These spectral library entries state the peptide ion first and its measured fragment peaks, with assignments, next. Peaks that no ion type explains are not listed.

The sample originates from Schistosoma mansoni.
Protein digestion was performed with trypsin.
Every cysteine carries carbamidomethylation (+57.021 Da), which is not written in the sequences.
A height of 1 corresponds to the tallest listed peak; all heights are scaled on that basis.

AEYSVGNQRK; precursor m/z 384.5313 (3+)
84.04=0.15 immonium E-H2O
84.08=0.13 immonium K-NH3
87.06=0.03 immonium N
102.06=0.36 immonium E
112.09=0.06 immonium R-NH3
129.10=0.08 y1-H2O
136.08=0.73 immonium Y
147.11=0.06 y1
159.11=0.21 int. SV-CO
173.09=0.54 a2
187.11=0.02 int. SV
201.09=0.15 b2
223.11=0.13 int. YS-CO
233.09=0.04 int. YS-H2O
251.10=0.10 int. YS
394.72=0.03 y7++
545.32=0.03 y4
585.31=0.18 y5-NH3
602.34=1.00 y5
701.40=0.29 y6
788.44=0.43 y7
Confidence in the match: near certain

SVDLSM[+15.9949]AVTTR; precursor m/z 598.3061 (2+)
86.10=1.00 immonium L/I
88.04=0.07 immonium D
159.11=0.38 a2
175.12=0.28 y1
187.11=0.13 b2
302.13=0.14 b3
377.22=0.05 y3
547.32=0.06 y5
630.36=0.05 y6-CH4SO
717.39=0.24 y7-CH4SO
781.39=0.09 y7
830.48=0.06 y8-CH4SO
945.50=0.11 y9-CH4SO
Confidence in the match: very likely